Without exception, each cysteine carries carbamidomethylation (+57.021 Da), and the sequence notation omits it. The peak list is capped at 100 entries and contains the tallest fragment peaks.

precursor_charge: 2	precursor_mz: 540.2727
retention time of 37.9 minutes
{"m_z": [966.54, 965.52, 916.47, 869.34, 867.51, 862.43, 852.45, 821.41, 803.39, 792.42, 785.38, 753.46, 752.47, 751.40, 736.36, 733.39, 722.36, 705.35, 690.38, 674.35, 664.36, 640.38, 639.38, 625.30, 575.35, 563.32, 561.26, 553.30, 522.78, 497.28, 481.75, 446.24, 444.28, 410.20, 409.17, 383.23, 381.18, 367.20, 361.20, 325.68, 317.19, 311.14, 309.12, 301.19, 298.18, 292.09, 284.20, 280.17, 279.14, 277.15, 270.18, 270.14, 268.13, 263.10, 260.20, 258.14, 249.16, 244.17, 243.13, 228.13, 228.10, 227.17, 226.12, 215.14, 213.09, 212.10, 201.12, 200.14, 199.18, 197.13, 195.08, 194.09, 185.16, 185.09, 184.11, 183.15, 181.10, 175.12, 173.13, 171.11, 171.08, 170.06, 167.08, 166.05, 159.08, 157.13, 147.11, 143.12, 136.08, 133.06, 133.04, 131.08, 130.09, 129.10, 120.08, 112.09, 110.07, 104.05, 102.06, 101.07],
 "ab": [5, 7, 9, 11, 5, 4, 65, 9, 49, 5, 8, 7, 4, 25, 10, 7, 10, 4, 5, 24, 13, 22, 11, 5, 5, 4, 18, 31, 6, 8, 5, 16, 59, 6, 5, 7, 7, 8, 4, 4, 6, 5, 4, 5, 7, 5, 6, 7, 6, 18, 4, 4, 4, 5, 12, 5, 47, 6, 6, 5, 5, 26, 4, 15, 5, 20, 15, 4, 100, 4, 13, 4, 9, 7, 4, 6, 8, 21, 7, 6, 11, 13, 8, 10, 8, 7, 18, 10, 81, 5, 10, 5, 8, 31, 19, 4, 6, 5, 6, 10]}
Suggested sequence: YLELDEAAR
Conf.: 0.99
Monoisotopic mass: 1078.5295 Da; Mass error: +1.3 ppm; Protein: Eukaryotic translation initiation factor 3 subunit A (LOC116287107, A0A6P8H2E0)
Explained peaks: 102.06: immonium E; 112.09: immonium R-NH3; 136.08: immonium Y; 175.12: y1; 249.16: a2; 277.15: b2; 317.19: y3; 446.24: y4; 561.26: y5; 674.35: y6; 785.38: y7-H2O; 803.39: y7; 916.47: y8

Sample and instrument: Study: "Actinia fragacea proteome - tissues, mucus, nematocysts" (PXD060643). organism=Actinia fragacea. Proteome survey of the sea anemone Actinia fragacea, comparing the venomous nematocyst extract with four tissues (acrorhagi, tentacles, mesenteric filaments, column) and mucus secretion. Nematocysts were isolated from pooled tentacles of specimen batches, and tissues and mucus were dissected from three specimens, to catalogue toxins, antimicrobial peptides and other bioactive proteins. Enzyme used for proteolysis: trypsin. MS/MS acquired on Q Exactive HF.